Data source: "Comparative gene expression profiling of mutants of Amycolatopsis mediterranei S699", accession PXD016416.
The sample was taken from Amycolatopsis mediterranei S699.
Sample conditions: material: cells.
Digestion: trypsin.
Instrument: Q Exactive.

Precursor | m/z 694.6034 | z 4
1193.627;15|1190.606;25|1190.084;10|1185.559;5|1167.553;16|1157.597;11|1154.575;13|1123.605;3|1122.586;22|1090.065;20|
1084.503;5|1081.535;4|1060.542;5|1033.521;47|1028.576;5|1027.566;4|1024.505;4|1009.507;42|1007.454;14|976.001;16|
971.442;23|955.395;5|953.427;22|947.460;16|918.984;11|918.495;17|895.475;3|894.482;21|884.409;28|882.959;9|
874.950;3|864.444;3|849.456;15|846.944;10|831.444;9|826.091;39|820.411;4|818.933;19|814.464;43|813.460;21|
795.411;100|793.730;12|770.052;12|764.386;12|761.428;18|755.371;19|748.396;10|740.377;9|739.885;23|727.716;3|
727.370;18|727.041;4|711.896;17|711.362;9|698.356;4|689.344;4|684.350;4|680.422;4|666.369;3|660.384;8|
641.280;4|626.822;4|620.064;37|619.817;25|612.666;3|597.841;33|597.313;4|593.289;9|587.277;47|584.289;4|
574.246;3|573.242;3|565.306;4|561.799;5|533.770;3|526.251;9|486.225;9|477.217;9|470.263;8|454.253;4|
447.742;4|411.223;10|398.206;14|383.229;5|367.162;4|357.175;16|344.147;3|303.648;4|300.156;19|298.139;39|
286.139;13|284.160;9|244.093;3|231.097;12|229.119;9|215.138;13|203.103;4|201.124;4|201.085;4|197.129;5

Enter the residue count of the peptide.
The peptide has 25 residues.

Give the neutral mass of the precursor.
Applying (m/z − 1.00728) × 4 yields 2774.384 Da.

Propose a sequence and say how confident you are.
1. DALPAEIDDAQDVLDKRDDLIHAAR, probability 99%

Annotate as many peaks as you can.
454.253 is y4 | 680.422 is y6 | 597.841 is y10++ | 711.896 is y12++ | 761.428 is y13++ | 818.933 is y14++ | 882.959 is y15++ | 918.495 is y16++ | 612.666 is y16+++ | 976.001 is y17++ | 1033.521 is y18++ | 689.344 is y18+++ | 1090.065 is y19++ | 727.041 is y19+++ | 1154.575 is y20++ | 770.052 is y20+++ | 1190.084 is y21++ | 793.730 is y21+++ | 826.091 is y22+++ | 619.817 is y22++++ | 300.156 is b3 | 820.411 is b22+++ | 1024.505 is y18-H2O++ | 1081.535 is y19-NH3++ | 298.139 is PAE internal | 344.147 is IDD internal | 411.223 is LPAE internal | 526.251 is PAEID internal | 641.280 is PAEIDD internal | 620.064 is y22++++ iso1
Likely also present: RTEAEPAESLTIGDLAIDVPGHEVTR/4 at m/z 694.86, with 587.277 is b5 | 698.356 is y6 | 755.371 is b7 | 795.411 is y7 | 884.409 is b8 | 894.482 is y8 | 971.442 is b9 | 1009.507 is y9 | 1122.586 is y10 | 1193.627 is y11